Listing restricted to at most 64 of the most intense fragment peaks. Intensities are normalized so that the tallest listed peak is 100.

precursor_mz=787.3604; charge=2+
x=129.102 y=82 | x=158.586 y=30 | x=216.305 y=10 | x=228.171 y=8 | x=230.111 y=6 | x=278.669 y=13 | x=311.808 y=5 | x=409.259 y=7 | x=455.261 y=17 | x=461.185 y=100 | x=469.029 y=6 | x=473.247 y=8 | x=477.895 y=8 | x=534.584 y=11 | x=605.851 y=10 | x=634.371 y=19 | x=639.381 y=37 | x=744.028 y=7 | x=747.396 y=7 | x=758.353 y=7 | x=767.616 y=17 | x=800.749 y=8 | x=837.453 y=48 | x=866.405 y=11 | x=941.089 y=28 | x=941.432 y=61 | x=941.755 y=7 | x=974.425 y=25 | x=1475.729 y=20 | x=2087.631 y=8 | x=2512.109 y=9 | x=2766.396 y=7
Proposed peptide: TAGSRC[Carbamidomethyl]PPQRHFC[Carbamidomethyl] - probable, 90%
Chemical formula: C64H100N24O19S2; Theoretical neutral mass: 1572.7038 Da; Precursor error: +1.6 ppm; Bonds covered: 3 of 12; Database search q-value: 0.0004; Protein match: Isoform 2 of Lethal(3)malignant brain tumor-like protein 1 (L3MBTL1, Q9Y468-2)
Interpreted peaks: 941.43: y7, 230.11: b3, 473.25: b5

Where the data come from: The sample under study is from Homo sapiens. The protease used was trypsin. Data were collected on Q Exactive Plus. The peak lists were processed by MaxQuant, which moves fragments of known charge to their 1+ m/z.